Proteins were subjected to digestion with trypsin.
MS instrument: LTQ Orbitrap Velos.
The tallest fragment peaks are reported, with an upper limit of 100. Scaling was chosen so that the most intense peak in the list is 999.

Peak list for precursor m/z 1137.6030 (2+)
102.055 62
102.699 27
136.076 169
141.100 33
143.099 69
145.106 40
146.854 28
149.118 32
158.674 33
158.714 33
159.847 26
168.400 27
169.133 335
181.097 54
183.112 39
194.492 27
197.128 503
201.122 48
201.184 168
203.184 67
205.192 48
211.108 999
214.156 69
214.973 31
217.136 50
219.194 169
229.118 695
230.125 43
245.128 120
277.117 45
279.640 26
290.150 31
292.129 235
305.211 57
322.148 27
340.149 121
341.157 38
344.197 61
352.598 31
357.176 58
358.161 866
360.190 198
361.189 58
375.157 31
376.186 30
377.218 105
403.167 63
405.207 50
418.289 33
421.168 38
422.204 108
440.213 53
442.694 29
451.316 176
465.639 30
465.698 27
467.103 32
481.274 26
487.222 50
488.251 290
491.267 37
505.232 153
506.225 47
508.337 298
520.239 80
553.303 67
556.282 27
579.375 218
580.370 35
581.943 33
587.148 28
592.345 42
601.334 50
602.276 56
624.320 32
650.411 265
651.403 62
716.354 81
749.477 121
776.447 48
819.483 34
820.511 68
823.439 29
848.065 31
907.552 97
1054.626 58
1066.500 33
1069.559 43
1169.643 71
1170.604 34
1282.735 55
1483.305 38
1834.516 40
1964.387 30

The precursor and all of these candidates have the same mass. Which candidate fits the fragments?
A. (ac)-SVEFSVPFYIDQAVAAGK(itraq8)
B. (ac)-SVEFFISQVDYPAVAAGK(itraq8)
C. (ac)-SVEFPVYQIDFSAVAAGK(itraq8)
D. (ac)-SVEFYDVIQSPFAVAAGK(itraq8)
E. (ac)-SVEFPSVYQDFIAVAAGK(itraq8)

The answer is (ac)-SVEFPVYQIDFSAVAAGK(itraq8), option C.

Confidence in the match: 0.99
Labelled peaks: 102.055 -> a1 | 136.076 -> imm(Y) | 169.133 -> int(PV-28) | 197.128 -> int(PV) | 201.122 -> a2 | 211.108 -> b2-18 | 229.118 -> b2 | 245.128 -> int(FP) | 277.117 -> int(EF) | 292.129 -> int(YQ) | 305.211 -> intact tag | 340.149 -> b3-18 | 344.197 -> int(FPV) | 357.176 -> int(QID) | 358.161 -> b3 | 360.190 -> int(PVY) | 376.186 -> int(VEF) | 421.168 -> int(DFSA) | 451.316 -> y1 | 487.222 -> b4-18 | 488.251 -> int(PVYQ) | 505.232 -> b4 | 508.337 -> y2 | 520.239 -> int(YQID) | 579.375 -> y3 | 601.334 -> int(PVYQI) | 602.276 -> b5 | 650.411 -> y4 | 716.354 -> int(PVYQID) | 749.477 -> y5 | 820.511 -> y6 | 907.552 -> y7 | 1054.626 -> y8 | 1169.643 -> y9 | 1282.735 -> y10